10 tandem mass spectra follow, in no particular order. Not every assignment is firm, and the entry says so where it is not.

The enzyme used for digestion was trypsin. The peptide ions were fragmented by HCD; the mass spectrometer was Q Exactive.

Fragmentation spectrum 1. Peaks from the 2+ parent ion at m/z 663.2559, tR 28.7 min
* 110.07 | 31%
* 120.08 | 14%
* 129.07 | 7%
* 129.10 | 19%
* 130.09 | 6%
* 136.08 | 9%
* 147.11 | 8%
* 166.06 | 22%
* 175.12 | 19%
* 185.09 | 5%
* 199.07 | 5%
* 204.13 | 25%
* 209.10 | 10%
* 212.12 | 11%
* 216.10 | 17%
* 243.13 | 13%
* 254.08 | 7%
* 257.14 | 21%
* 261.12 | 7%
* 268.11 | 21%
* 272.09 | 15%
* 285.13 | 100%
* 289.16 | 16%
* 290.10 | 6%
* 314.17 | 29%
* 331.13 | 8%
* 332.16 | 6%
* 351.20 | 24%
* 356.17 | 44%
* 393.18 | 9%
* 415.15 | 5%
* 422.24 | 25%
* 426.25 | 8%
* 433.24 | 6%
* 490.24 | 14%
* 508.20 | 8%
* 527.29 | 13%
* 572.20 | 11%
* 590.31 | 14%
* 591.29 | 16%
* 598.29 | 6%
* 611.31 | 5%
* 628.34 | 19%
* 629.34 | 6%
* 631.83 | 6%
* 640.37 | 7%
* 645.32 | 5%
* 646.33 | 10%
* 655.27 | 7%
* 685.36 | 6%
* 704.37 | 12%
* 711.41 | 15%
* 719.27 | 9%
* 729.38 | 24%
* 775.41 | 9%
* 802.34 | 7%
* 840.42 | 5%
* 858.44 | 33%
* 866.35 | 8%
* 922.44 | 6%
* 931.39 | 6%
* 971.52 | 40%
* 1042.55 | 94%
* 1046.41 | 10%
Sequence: TNDEFFDM(+31.99)M(+15.99)K [low, 40%]
Fragment annotation:
129.10,y1-H2O
216.10,b2
120.08,imm F
572.20,y4
1046.41,y8-CH4SO
393.18,y3-CH4SO
719.27,y5
331.13,b3
866.35,y6
147.11,y1
508.20,y4-CH4SO
655.27,y5-CH4SO
802.34,y6-CH4SO
130.09,y1-NH3
199.07,b2-NH3

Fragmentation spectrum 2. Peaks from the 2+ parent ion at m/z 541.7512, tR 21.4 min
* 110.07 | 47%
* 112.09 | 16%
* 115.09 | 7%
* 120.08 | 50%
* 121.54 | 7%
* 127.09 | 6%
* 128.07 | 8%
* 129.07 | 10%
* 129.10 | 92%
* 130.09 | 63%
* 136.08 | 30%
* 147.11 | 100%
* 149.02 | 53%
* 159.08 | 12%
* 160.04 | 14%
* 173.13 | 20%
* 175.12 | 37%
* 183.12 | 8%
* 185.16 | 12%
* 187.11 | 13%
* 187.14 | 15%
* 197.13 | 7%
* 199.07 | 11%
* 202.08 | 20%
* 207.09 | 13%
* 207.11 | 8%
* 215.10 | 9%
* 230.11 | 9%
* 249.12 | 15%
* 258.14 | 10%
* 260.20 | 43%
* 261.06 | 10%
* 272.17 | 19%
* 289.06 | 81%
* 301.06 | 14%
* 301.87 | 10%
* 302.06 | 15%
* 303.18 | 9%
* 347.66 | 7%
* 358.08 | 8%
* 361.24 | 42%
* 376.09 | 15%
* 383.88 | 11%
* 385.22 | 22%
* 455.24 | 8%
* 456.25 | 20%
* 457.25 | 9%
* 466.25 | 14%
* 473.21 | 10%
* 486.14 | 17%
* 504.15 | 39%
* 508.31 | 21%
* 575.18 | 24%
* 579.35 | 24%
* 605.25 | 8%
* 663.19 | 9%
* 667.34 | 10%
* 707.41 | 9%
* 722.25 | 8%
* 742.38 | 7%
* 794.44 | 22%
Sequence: C(+47.98)HSQAFTIK [low, 45%]; or C(+47.98)HSQAFTLK [low, 45%]
Fragment annotation (top candidate):
147.11,y1
129.10,y1-H2O
289.06,b2
130.09,y1-NH3
120.08,imm F
110.07,imm H
260.20,y2
361.24,y3
504.15,b4
575.18,b5
579.35,y5
794.44,y7
508.31,y4
486.14,b4-H2O
249.12,FT internal
376.09,b3
466.25,y8^2+
261.06,a2
707.41,y6
457.25,y8-H2O^2+
358.08,b3-H2O
722.25,b6

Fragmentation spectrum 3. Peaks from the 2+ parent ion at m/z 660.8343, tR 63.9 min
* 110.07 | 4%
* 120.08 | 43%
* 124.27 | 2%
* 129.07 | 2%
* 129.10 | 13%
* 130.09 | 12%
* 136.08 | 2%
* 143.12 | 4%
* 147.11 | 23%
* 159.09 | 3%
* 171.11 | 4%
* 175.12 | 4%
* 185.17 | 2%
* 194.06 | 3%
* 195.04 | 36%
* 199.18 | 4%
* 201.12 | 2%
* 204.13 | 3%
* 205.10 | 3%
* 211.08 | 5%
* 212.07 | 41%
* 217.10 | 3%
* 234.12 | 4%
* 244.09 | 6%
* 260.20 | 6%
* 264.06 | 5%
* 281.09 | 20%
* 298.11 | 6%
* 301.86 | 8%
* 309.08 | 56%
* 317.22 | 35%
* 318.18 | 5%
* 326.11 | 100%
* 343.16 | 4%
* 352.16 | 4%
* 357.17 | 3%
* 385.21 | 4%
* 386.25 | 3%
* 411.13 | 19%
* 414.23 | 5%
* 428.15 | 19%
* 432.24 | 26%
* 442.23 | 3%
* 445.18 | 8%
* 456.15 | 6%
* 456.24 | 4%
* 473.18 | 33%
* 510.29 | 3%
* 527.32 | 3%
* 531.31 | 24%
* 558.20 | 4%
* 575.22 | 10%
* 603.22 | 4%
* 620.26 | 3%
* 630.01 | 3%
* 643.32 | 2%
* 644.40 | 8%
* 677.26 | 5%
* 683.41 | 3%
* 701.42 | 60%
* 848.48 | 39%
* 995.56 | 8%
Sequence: N(-17.03)NNFFGLVDGLK [low, 40%]; or NN(-17.03)NFFGLVDGLK [very low, 35%]
Fragment annotation (top candidate):
326.11,b3
701.42,y7
309.08,b3-NH3
120.08,imm F
212.07,b2
848.48,y8
195.04,b2-NH3
317.22,y3
473.18,b4
432.24,y4
531.31,y5
147.11,y1
129.10,y1-H2O
130.09,y1-NH3
445.18,a4
995.56,y9
644.40,y6
298.11,a3
260.20,y2
456.15,b4-NH3
318.18,FGL internal
414.23,y4-H2O
677.26,b6
603.22,b5-NH3
385.21,GLVD internal
171.11,GL internal
143.12,GL-CO internal
352.16,FFG internal
683.41,y7-H2O
194.06,b2-H2O
205.10,FG internal

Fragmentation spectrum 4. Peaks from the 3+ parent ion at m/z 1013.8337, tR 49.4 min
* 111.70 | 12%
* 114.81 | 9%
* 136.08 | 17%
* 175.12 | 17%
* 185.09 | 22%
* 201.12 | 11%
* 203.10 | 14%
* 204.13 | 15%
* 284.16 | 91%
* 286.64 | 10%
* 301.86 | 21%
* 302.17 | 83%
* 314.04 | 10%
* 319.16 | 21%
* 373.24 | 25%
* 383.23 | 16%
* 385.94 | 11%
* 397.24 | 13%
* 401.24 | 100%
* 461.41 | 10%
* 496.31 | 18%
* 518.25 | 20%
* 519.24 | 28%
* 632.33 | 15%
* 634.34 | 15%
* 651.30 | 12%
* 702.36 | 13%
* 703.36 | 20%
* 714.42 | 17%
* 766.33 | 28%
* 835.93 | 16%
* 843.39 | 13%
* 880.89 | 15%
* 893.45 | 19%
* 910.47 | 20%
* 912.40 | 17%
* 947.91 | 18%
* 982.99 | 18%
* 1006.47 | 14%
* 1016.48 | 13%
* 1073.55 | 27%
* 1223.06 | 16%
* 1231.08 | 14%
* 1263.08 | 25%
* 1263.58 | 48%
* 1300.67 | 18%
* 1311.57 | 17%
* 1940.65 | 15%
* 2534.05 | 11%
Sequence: TTVVIPPQNDVDLHANDM(+15.99)NFVAIAEN(+0.98)GK [high, 85%]
Molecular formula: C131H207N35O46S
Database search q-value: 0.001
Fragment annotation:
401.24,b4
284.16,b3-H2O
302.17,b3
1263.58,y23^2+
519.24,y5
373.24,a4
185.09,b2-H2O
319.16,y3
703.36,y7
496.31,b5-H2O
383.23,b4-H2O
204.13,y2
632.33,y6
203.10,b2
651.30,PPQNDV internal
201.12,TV internal

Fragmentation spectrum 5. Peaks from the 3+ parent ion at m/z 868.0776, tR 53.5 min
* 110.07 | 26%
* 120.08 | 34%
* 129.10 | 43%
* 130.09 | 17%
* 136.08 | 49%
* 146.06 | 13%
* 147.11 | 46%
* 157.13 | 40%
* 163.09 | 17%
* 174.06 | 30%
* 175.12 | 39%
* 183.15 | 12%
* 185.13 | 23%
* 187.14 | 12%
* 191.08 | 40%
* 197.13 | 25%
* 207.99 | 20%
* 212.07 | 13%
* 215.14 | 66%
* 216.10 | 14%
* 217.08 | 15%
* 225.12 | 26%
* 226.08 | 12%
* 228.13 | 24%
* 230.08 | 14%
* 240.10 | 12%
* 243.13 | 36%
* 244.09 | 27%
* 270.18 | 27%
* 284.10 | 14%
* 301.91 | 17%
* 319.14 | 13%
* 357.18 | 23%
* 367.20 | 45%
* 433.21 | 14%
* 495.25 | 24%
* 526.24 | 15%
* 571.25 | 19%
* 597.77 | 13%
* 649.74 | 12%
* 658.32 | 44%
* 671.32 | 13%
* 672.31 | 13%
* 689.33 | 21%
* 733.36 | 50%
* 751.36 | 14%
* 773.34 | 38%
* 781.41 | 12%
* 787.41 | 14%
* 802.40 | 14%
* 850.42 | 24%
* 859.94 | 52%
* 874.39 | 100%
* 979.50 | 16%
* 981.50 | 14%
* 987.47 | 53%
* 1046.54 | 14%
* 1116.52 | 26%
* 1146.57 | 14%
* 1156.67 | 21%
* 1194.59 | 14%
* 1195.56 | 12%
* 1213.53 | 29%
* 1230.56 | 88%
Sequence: EIW(+3.99)QQLNDNNINELTDYQGYK [high, 90%]
Molecular formula: C113H168N30O41
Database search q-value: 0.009
Fragment annotation:
874.39,y7
1230.56,y10
215.14,a2
987.47,y8
136.08,imm Y
147.11,y1
367.20,y3
658.32,y5
129.10,y1-H2O
773.34,y6
243.13,b2
1213.53,y10-NH3
244.09,NE internal
225.12,b2-H2O
1116.52,y9
495.25,y4
228.13,LN internal
357.18,INE internal
689.33,b5
130.09,y1-NH3
217.08,TD internal
802.40,b6
230.08,ND internal
433.21,b3
216.10,NE-CO internal
319.14,W(+3.99)Q internal
226.08,NE-H2O internal

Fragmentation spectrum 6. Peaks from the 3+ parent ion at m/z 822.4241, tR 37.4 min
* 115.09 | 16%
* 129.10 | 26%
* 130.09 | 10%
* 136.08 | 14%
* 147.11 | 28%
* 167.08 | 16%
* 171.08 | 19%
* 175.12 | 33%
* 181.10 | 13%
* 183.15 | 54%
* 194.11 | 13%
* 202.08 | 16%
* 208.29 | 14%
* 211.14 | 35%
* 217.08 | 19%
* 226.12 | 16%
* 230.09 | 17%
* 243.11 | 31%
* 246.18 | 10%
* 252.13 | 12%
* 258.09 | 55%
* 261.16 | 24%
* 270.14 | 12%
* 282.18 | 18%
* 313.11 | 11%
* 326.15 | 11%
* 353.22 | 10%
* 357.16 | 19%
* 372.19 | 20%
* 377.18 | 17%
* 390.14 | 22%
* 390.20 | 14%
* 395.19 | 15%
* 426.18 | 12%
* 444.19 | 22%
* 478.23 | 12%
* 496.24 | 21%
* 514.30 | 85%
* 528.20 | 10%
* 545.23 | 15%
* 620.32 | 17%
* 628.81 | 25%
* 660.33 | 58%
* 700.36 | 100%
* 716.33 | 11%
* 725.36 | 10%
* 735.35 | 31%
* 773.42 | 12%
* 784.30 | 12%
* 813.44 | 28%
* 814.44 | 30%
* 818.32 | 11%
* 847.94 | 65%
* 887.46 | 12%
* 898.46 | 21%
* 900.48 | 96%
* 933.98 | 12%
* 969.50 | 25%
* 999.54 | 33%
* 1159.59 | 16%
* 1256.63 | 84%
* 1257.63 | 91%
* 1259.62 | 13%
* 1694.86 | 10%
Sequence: TDTPIAATPATVNVQHLN(+0.98)GSTEVK [high, 90%]
Molecular formula: C105H173N29O39
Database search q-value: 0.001
Fragment annotation:
847.94,y16^2+
735.35,y7
147.11,y1
129.10,y1-H2O
969.50,y19^2+
898.46,y17^2+
217.08,b2
620.32,y6
933.98,y18^2+
1694.86,y16
246.18,y2
130.09,y1-NH3

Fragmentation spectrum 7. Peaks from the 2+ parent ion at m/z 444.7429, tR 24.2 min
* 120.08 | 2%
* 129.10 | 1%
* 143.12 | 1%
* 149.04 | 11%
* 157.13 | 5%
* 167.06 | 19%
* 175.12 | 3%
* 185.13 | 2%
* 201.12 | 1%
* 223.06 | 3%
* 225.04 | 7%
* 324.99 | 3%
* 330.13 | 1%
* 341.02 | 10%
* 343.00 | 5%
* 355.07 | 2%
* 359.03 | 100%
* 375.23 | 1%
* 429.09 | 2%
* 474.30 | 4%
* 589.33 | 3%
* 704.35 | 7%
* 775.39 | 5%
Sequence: LADDVLSR [very high, 99%]
Molecular formula: C37H65N11O14
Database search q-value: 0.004
Cleavage: one end was not made by the enzyme
Fragment annotation:
704.35,y6
157.13,a2
775.39,y7
474.30,y4
589.33,y5
175.12,y1
185.13,b2
375.23,y3

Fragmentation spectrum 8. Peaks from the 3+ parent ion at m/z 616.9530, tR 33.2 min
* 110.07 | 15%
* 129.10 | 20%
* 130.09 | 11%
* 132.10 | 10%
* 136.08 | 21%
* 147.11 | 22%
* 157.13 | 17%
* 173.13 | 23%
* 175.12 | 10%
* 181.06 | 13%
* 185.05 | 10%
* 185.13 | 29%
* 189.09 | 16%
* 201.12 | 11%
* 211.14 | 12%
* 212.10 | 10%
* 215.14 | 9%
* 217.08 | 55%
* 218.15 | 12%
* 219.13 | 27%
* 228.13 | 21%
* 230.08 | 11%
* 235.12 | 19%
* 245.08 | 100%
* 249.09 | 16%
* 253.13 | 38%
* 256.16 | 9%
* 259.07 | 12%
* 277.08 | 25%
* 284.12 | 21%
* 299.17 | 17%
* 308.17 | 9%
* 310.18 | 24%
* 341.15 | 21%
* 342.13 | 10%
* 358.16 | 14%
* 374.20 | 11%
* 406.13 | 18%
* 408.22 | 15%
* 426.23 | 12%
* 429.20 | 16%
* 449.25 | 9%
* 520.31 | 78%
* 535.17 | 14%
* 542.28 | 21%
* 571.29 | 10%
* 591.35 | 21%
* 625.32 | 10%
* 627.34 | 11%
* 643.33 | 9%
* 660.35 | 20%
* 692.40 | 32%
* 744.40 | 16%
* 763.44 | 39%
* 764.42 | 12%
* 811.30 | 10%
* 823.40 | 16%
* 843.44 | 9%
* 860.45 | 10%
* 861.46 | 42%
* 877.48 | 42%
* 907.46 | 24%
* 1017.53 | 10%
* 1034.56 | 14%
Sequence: M(+15.99)EEEPADGIPHGHITSL [high, 90%]
Molecular formula: C78H121N21O29S
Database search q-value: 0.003
Protein match: N-acetyltransferase domain-containing protein (BJF96_g2647, A0A2J8CBJ6)
Species: Verticillium dahliae
Cleavage: one end was not made by the enzyme
Fragment annotation:
861.46,y8
219.13,y2
277.08,b2
406.13,b3
249.09,a2
110.07,imm H
535.17,b4
259.07,b2-H2O
201.12,y2-H2O
627.34,y6
132.10,y1
843.44,y8-H2O

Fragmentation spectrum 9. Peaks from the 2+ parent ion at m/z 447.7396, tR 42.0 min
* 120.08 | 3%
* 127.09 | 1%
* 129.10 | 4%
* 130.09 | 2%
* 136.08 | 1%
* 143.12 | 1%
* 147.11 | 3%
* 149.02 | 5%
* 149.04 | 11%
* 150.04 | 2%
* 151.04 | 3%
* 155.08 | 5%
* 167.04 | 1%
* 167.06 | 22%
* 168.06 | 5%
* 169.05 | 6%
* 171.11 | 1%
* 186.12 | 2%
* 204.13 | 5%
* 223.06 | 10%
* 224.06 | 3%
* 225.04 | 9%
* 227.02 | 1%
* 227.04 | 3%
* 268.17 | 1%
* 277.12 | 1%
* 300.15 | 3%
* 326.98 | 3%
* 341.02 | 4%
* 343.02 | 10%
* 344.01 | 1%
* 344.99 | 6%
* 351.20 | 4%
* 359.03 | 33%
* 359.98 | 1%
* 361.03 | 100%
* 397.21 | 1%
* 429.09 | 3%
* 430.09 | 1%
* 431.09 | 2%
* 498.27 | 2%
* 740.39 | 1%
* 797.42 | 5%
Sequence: PGLEFFGK [high, 90%]
Molecular formula: C44H63N9O11
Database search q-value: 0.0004
Fragment annotation:
155.08,b2
204.13,y2
797.42,y7
351.20,y3
129.10,y1-H2O
120.08,imm F
147.11,y1
498.27,y4
186.12,y2-H2O
130.09,y1-NH3
268.17,b3
397.21,b4
127.09,a2
740.39,y6

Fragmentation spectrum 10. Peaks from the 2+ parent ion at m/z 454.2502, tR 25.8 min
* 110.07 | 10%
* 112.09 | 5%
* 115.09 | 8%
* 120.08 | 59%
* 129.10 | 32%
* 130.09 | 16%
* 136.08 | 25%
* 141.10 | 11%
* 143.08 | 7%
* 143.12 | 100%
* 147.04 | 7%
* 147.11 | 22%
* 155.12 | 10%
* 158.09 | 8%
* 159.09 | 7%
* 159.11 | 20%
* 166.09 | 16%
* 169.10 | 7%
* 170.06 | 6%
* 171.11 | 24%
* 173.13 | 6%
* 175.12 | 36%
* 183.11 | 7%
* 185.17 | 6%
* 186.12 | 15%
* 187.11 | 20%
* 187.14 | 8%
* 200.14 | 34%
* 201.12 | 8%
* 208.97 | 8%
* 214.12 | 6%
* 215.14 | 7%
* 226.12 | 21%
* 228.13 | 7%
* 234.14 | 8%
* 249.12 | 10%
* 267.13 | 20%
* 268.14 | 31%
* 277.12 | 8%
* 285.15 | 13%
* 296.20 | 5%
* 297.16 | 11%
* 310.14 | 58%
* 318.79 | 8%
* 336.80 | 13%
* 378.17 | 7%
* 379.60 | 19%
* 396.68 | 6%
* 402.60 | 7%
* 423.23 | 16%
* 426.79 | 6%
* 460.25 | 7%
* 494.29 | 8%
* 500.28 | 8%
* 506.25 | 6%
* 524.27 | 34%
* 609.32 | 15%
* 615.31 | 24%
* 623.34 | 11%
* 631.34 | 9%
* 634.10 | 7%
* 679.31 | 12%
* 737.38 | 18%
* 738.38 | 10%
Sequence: GLNVTIM(+31.99)K [high, 90%]
Molecular formula: C38H70N10O13S
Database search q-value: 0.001
Fragment annotation:
143.12,a2
310.14,y2
524.27,y4
129.10,y1-H2O
171.11,b2
147.11,y1
737.38,y6
423.23,y3
130.09,y1-NH3
285.15,b3
623.34,y5
378.17,TIM(+31.99) internal